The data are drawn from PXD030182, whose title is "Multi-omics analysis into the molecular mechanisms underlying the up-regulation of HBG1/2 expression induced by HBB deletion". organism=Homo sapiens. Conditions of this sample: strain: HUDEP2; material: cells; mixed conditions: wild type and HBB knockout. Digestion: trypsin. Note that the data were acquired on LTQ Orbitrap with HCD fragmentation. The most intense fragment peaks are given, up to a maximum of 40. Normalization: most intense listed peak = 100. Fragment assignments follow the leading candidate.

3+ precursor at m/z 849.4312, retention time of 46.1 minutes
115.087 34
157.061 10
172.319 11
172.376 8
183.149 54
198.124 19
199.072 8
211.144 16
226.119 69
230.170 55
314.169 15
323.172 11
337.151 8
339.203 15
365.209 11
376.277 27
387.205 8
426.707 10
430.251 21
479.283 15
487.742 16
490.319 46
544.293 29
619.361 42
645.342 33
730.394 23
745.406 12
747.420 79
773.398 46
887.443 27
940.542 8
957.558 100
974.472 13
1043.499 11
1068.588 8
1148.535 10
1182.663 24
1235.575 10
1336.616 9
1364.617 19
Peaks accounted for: y1 +K[+229.1629] (376.277) | y2 +N (490.319) | y3 +E (619.361) | y4 +Q (747.420) | y6 +PI (957.558) | y6++ (479.283) | y8 +PQ (1182.663) | b2 +[+229.1629]-AE (430.251) | b3 +N (544.293) | b4 +T (645.342) | b5 +Q (773.398) | b6 +N (887.443) | b7 +S (974.472) | b9 +SS (1148.535) | b10 +S (1235.575) | b11 +E (1364.617) | y4-NH3 (730.394) | y4-H2O++ (365.209) | y6-NH3 (940.542) | y7-NH3 (1068.588) | b8-H2O (1043.499) | a5 (745.406) | a11 (1336.616) | internal-PI-CO (183.149) | internal-PQ-CO (198.124) | internal-PI (211.144) | internal-PQ (226.119) | internal-PQP (323.172) | internal-QPI (339.203) | tag ion (230.170)
Assignment: [+229.1629]-AENTQNSSSSEPQPIQENK[+229.1629] (high, 99%)
Modifications: a TMT 6/10/11-plex tag on the N-terminus and a TMT 6/10/11-plex tag on K19 | Chemical formula: C99[13C]8H174N28[15N]2O41 | Theoretical neutral mass: 2545.2662 Da | Error: +2.2 ppm | Explained intensity: 87% | Taxon: Homo sapiens | Neutral mass: 2545.272 Da | Order not fixed by the main ion series: A1-E2, P12-Q13, P14-I15